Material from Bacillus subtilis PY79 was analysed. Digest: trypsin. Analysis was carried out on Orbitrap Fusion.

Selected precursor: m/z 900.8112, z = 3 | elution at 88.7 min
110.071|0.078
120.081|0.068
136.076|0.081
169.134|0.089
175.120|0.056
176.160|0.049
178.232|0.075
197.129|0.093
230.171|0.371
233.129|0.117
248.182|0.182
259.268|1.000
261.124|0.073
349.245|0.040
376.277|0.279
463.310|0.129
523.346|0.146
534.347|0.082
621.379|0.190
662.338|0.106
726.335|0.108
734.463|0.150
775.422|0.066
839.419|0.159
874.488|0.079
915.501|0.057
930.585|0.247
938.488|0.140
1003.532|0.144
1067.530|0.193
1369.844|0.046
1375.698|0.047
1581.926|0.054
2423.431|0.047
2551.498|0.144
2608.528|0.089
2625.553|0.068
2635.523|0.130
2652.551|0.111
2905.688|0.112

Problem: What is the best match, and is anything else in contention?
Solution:
1. [+229.1629]-FM[+15.9949]SDLVEIGSDPYAPVISASK[+229.1629]	firm, 99%

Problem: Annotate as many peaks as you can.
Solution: 230.171 = cleaved tag, 376.277 = y1, 930.585 = y7, 1067.530 = b7, 621.379 = y4, 839.419 = b5, 734.463 = y5, 1003.532 = b7-CH4SO, 938.488 = b6, 463.310 = y2, 726.335 = b4, 662.338 = b4-CH4SO, 534.347 = y3, 136.076 = immonium Y, 874.488 = b6-CH4SO, 120.081 = immonium F, 775.422 = b5-CH4SO, 1375.698 = b11-CH4SO, 349.245 = a1

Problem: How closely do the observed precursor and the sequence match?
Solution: Theoretical m/z 900.8117; mass error -0.6 ppm.

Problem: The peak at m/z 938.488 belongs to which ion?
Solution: The ion b6 gives the peak at m/z 938.488; it corresponds to the first 6 residues (FMSDLV), charge 1+.

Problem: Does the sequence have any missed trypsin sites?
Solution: None.

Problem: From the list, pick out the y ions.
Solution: y1, y2, y3, y4, y5 and y7.